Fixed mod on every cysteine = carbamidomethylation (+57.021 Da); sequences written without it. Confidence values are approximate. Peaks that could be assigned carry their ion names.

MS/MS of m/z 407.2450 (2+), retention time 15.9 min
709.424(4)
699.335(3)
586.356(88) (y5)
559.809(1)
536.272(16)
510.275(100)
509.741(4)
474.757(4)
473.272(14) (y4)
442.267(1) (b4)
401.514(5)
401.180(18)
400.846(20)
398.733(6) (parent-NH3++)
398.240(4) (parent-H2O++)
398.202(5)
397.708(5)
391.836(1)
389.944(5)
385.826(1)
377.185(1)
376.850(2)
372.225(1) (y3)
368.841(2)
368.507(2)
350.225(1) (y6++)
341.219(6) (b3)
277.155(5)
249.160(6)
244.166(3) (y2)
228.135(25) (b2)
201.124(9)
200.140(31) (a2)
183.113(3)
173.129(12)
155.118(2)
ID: NILTQPK [98%]
Mods: none
Formula: C36H64N10O11
Matched intensity: 43%
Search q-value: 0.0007
Protein match: ATP-dependent Clp protease ATP-binding subunit ClpX (clpX, P63789)
Residues: 318-324
Organism: Staphylococcus aureus
Neutral mass: 812.475 Da
Stretches of unproven order: P6-K7

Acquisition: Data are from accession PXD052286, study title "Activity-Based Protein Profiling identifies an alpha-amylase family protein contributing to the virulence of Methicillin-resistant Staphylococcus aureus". The origin of the sample is Staphylococcus aureus. Activity-based protein profiling was used to find active retaining glycosidases in methicillin-resistant Staphylococcus aureus as possible drug targets. Live USA300 JE2 cells were labelled with a cocktail of three biotinylated glycosidase probes or with DMSO vehicle, in three biological replicates, and the probe-bound proteins were enriched on streptavidin and identified by LC-MS/MS. Candidate enzymes were then tested by CRISPRi silencing for growth, biofilm formation and virulence. Digestion protease: trypsin. Instrument = LTQ Orbitrap; fragmentation = CID.